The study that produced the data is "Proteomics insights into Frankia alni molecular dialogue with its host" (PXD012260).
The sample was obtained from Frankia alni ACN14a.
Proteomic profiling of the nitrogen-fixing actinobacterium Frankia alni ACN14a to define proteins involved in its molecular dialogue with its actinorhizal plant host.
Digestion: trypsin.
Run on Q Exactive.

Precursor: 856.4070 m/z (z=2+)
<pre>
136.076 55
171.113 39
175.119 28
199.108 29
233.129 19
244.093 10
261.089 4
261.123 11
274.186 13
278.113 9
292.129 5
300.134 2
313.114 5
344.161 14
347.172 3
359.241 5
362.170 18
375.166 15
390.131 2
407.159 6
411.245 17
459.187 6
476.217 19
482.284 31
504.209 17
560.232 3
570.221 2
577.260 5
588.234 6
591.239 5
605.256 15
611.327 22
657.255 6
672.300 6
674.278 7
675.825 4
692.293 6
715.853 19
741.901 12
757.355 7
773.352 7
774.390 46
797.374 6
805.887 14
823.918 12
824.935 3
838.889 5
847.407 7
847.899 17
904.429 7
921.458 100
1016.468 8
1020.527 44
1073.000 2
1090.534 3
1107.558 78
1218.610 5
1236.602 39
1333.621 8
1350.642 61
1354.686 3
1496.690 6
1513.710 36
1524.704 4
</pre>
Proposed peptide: TPYNESVFYEAHVR
How sure: almost certain
Modifications: none; Error: -0.4 ppm; Intensity explained: 89%; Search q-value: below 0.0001; Protein match: Isoamylase (iam, Q0RNW9); Species: Frankia alni; Observed mass: 1710.799 Da
Annotation:
<pre>
136.076 55 = immonium Y
171.113 39 = a2
175.119 28 = y1
199.108 29 = b2
233.129 19 = int(PY-CO)
244.093 10 = int(NE)
261.089 4 = ?
261.123 11 = int(PY)
274.186 13 = y2
278.113 9 = int(YN)
292.129 5 = ?
300.134 2 = ?
313.114 5 = ?
344.161 14 = b3-H2O
347.172 3 = ?
359.241 5 = ?
362.170 18 = b3
375.166 15 = int(PYN)
390.131 2 = ?
407.159 6 = int(YNE)
411.245 17 = y3
459.187 6 = b4-NH3
476.217 19 = b4
482.284 31 = y4
504.209 17 = int(PYNE)
560.232 3 = ?
570.221 2 = ?
577.260 5 = a5
588.234 6 = b5-NH3
591.239 5 = int(PYNES)
605.256 15 = b5
611.327 22 = y5
657.255 6 = ?
672.300 6 = ?
674.278 7 = b6-H2O
675.825 4 = y11++
692.293 6 = b6
715.853 19 = ?
741.901 12 = ?
757.355 7 = y12++
773.352 7 = b7-H2O
774.390 46 = y6
797.374 6 = y13-NH3++
805.887 14 = y13++
823.918 12 = ?
824.935 3 = ?
838.889 5 = ?
847.407 7 = precursor-H2O++
847.899 17 = precursor-NH3++
904.429 7 = y7-NH3
921.458 100 = y7
1016.468 8 = ?
1020.527 44 = y8
1073.000 2 = ?
1090.534 3 = y9-NH3
1107.558 78 = y9
1218.610 5 = ?
1236.602 39 = y10
1333.621 8 = y11-NH3
1350.642 61 = y11
1354.686 3 = ?
1496.690 6 = y12-NH3
1513.710 36 = y12
1524.704 4 = ?
</pre>